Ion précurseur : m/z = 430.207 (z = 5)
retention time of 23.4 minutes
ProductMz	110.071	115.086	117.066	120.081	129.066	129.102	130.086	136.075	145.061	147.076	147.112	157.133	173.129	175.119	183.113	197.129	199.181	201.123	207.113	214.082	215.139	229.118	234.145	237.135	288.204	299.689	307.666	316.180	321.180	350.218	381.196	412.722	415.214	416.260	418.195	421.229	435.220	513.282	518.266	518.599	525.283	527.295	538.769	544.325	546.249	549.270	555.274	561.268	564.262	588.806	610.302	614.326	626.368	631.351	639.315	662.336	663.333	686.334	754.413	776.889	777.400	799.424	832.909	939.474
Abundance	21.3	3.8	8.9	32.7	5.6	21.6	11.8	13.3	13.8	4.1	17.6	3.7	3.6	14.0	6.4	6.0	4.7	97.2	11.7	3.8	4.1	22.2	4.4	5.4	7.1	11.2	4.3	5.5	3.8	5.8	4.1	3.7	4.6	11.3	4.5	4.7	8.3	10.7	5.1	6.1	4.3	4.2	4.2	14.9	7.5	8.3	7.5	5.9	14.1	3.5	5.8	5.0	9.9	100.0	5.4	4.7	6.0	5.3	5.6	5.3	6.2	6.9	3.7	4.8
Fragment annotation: {"imm(H)": 110.071, "a2": 117.066, "imm(F)": 120.081, "y1-H2O": 129.102, "y1-NH3": 130.086, "b2": 145.061, "y1": 147.112, "b3-H2O": 214.082, "y12³⁺": 518.266, "y12³⁺ isotope": 518.599, "y8²⁺": 525.283, "y4": 549.270, "y13³⁺": 561.268, "y14³⁺": 610.302, "y15³⁺": 639.315, "y10²⁺": 662.336, "y5": 686.334, "y12²⁺": 776.889, "y6": 799.424, "y13-NH3²⁺": 832.909}
Proposed peptide: SGSSFETQHHHLLHC[Carbamidomethyl]LEK - 99%
Molecular formula: C92H139N29O29S
Theoretical neutral mass: 2146.0014 Da
Intensity explained: 29%
Backbone bonds with an ion: 11 of 17
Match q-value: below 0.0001

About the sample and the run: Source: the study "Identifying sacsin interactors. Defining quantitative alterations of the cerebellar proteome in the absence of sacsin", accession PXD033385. The study covers Homo sapiens and Mus musculus. Recorded for this sample: strain: C57BL/6; material: cerebellum; genotype: wild type; extract: whole tissue lysate (8 M urea); method: Orbitrap Exploris 480. Protease used: trypsin. Acquired with HCD fragmentation.